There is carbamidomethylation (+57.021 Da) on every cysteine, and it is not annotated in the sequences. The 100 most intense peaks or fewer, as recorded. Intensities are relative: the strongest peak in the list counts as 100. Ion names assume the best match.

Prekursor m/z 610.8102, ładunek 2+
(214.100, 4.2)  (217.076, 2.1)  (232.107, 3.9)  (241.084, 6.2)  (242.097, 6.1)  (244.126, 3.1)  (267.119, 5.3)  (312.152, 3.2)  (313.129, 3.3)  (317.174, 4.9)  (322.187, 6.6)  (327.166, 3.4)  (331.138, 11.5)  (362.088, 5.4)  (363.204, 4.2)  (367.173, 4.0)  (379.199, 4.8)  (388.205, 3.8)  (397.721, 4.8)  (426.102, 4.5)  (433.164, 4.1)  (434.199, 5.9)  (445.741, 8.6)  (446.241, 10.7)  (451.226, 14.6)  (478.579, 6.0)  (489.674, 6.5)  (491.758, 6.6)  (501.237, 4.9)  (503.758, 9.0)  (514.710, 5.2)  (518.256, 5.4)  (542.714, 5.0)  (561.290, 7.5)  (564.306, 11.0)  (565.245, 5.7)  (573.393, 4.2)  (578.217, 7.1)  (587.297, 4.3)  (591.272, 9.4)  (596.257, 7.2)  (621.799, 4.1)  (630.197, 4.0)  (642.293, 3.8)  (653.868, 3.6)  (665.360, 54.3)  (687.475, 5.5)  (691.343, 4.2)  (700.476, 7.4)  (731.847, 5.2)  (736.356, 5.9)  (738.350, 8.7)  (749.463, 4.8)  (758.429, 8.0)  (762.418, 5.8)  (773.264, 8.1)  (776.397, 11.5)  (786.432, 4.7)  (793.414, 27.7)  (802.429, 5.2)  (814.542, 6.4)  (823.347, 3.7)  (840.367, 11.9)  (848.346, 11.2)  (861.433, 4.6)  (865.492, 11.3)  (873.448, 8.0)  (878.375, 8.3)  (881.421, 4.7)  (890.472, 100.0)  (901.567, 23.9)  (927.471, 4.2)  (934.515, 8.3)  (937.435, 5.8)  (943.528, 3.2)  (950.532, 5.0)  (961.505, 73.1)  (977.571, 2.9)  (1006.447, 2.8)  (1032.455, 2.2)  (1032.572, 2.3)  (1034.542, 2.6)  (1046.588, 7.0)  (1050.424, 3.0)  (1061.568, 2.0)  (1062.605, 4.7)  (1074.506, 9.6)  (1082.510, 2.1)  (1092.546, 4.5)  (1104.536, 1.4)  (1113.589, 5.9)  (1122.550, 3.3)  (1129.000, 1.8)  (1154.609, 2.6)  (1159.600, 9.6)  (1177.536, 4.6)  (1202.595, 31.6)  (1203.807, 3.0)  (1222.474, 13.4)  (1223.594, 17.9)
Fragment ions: 322.187 -> y2 +FR, 451.226 -> y3 +E, 564.306 -> y4 +L, 665.360 -> y5 +T, 793.414 -> y6 +Q, 890.472 -> y7 +P, 445.741 -> y7++, 961.505 -> y8 +A, 1092.546 -> y9 +M, 331.138 -> b3 +QMA, 434.199 -> y3-NH3, 776.397 -> y6-NH3, 388.205 -> y6-H2O++, 873.448 -> y7-NH3, 242.097 -> b2-H2O, 313.129 -> b3-H2O, 881.421 -> b8-H2O, 232.107 -> a2, 327.166 -> internal PQT
Hits: {"QMAPQTLEFR": "secure"}
Modified residues: none
Chemical formula: C53H85N15O16S
Calculated monoisotopic mass: 1219.6019 Da
Precursor error: +3.2 ppm
Observed mass: 1219.606 Da
Order not fixed by the main ion series: F9-R10

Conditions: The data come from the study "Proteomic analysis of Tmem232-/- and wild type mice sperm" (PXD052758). The sample originates from Mus musculus. Sample conditions: material: sperm from caudal epididymis; time: 8 weeks old; multiplexed genotypes: Tmem232 knockout and wild type. Protein digestion was performed with trypsin. Spectra from timsTOF Pro. Processing: isotope clusters collapsed and converted to charge 1; other peaks left as measured.